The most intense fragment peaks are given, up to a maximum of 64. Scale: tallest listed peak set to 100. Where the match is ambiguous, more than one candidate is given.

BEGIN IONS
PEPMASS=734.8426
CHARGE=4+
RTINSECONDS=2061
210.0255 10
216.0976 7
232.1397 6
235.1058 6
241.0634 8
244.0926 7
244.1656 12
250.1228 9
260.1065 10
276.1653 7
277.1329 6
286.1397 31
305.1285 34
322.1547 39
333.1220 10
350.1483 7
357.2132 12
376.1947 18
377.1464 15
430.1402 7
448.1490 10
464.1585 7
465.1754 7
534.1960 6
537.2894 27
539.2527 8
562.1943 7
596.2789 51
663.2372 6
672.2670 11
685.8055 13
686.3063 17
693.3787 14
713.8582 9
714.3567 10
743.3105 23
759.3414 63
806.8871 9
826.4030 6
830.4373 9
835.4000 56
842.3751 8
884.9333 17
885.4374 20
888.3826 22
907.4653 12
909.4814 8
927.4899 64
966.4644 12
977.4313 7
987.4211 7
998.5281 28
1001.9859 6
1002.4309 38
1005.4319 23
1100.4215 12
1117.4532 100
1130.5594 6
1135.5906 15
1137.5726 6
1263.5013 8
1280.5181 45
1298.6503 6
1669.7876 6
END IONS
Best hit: LGDVSGASSC[Carbamidomethyl]AYVGGEGAYHAPHGSTTSLK, probability 90%
Monoisotopic mass: 2935.3406 Da
Share of listed intensity explained: 34%
Protein match: Golgi associated RAB2 interactor family member 3 (GARIN3, A0AC11CAZ1)
Protein positions: 221-250
Species: Ovis aries
Fragment ions: 216.0976 [SGA internal]; 244.0926 [GGE internal]; 286.1397 [b3]; 693.3787 [y7]; 713.8582 [y14^2]; 714.3567 [y14^2 M+1]; 806.8871 [y16^2]; 826.4030 [y17-H2O^2]; 830.4373 [y8]; 835.4000 [y17^2]; 884.9333 [y18^2]; 885.4374 [y18^2 M+1]; 909.4814 [y9-H2O]; 927.4899 [y9]; 966.4644 [y19^2]; 977.4313 [a11]; 987.4211 [b11-H2O]; 998.5281 [y10]; 1001.9859 [y20^2]; 1005.4319 [b11]; 1135.5906 [y11]; 1298.6503 [y12]; 1669.7876 [y17]

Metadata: The material is from Ovis aries. Label-free shotgun proteomics of sperm from tropically adapted hair rams classified as high or low semen freezability based on the loss of post-thaw motility. Each ram contributed two pooled sperm samples, from odd- and even-numbered collection days, each run in technical duplicate. The aim was to find proteins linked to sperm cryotolerance. Sample conditions: strain: hair sheep. The digestion used trypsin. Analysis was carried out on Q Exactive Plus.